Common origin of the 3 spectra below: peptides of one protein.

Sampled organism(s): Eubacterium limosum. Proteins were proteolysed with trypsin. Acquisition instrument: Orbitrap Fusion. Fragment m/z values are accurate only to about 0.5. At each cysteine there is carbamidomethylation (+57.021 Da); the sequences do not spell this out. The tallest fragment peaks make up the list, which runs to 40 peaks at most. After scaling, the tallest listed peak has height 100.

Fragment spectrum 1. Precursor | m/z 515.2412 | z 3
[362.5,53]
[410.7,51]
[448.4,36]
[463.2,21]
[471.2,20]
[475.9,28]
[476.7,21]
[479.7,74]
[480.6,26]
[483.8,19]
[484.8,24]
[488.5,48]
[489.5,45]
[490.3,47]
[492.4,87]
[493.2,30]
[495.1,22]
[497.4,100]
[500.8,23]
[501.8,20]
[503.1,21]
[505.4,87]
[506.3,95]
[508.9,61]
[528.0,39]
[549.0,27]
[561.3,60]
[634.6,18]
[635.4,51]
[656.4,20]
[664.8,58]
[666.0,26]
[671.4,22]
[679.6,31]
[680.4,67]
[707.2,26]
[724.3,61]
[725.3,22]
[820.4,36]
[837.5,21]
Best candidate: NAMMMQIYADVTR
Certainty: 99%
Fragment annotation: 490.3 (y_4), 561.3 (y_5), 724.3 (y_6), 362.5 (y_6 2+), 837.5 (y_7), 549.0 (y_9 2+), 448.4 (b_4), 707.2 (b_6), 820.4 (b_7), 410.7 (b_7 2+), 492.4 (b_8 2+), 528.0 (b_9 2+), 725.3 (y_6 isotope)

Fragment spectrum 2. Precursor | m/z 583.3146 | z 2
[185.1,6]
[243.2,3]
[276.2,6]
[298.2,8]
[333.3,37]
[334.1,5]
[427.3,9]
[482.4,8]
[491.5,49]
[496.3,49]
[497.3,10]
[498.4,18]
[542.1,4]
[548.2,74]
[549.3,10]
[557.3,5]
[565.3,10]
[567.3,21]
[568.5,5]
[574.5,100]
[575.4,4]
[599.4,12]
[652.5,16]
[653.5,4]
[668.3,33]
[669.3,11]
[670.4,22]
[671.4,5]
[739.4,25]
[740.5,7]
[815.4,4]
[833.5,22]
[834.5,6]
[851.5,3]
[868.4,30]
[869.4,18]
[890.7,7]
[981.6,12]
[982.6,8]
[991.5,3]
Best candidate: ALIEATAYGTR
Certainty: 99%
Fragment annotation: 276.2 (y_2), 333.3 (y_3), 496.3 (y_4), 567.3 (y_5), 668.3 (y_6), 739.4 (y_7), 868.4 (y_8), 981.6 (y_9), 491.5 (y_9 2+), 548.2 (y_10 2+), 185.1 (b_2), 298.2 (b_3), 427.3 (b_4), 498.4 (b_5), 599.4 (b_6), 670.4 (b_7), 833.5 (b_8), 890.7 (b_9), 991.5 (b_10), 851.5 (y_8-NH3), 482.4 (y_9-H2O 2+), 652.5 (b_7-H2O), 815.4 (b_8-H2O), 574.5 (prec-H2O 2+), 497.3 (y_4 isotope), 568.5 (y_5 isotope), 653.5 (b_7-H2O isotope), 669.3 (y_6 isotope), 671.4 (b_7 isotope), 740.5 (y_7 isotope), 834.5 (b_8 isotope), 869.4 (y_8 isotope), 982.6 (y_9 isotope)

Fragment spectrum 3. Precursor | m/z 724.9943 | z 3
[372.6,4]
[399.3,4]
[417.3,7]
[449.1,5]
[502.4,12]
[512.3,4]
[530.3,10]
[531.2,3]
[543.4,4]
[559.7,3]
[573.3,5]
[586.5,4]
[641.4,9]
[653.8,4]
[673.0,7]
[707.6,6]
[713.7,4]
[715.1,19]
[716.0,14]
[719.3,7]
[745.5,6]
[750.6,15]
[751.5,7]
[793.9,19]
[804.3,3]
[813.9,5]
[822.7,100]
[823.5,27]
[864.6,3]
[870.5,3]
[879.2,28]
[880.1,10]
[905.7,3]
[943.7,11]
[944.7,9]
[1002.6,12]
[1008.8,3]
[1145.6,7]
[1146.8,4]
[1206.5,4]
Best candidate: TGEEIGSAFYNYPHAVM[+15.9949]DR
Certainty: 99%
Fragment annotation: 641.4 (y_10 2+), 715.1 (y_11 2+), 750.6 (y_12 2+), 793.9 (y_13 2+), 822.7 (y_14 2+), 879.2 (y_15 2+), 943.7 (y_16 2+), 417.3 (b_4), 530.3 (b_5), 745.5 (b_8), 399.3 (b_4-H2O), 512.3 (b_5-H2O), 502.4 (a_5), 719.3 (prec-H2O 3+), 531.2 (b_5 isotope)

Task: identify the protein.
Ribulokinase (araB, A0AAC9QUT7).

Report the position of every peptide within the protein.
TGEEIGSAFYNYPHAVMDR (24-42), ALIEATAYGTR (415-425), NAMMMQIYADVTR (451-463).

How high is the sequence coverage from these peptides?
43 of its 556 residues (8%).